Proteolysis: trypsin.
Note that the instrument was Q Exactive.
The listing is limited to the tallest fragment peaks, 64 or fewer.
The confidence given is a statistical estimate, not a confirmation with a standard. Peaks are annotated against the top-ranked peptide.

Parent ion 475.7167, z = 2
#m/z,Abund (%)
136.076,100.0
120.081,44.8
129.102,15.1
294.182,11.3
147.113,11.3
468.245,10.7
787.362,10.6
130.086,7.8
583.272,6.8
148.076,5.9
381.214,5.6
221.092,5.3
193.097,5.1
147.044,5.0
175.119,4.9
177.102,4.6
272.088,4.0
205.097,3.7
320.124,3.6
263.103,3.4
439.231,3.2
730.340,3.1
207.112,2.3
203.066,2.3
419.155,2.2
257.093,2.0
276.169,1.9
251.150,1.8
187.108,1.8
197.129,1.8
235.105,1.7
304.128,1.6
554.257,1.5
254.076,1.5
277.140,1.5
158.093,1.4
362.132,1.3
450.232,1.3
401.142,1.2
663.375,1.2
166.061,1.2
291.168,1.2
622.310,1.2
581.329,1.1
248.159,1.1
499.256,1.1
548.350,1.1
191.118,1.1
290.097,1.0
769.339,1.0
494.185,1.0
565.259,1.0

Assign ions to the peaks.
147.113 = y_1 +K, 294.182 = y_2 +F, 381.214 = y_3 +S, 468.245 = y_4 +S, 583.272 = y_5 +D, 730.340 = y_6 +F, 787.362 = y_7 +G, 221.092 = b_2 +YG, 129.102 = y_1-H2O, 130.086 = y_1-NH3, 276.169 = y_2-H2O, 450.232 = y_4-H2O, 565.259 = y_5-H2O, 193.097 = a_2, 177.102 = int(GF-CO), 203.066 = int(DS), 205.097 = int(GF), 207.112 = int(SF-CO), 235.105 = int(SF), 263.103 = int(FD), 272.088 = int(DSS-H2O), 290.097 = int(DSS), 320.124 = int(GFD), 120.081 = imm F, 136.076 = imm Y

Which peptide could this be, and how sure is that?
YGFDSSFK
Reliability: confident

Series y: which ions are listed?
y1, y2, y3, y4, y5, y6 and y7.

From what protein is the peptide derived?
FecR protein domain-containing protein (TDE_1985, Q73L80), residues 380 to 387.

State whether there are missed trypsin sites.
Zero.

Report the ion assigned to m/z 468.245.
Ion y_4 is the peak at m/z 468.245: the last 4 residues (SSFK), charge 1+.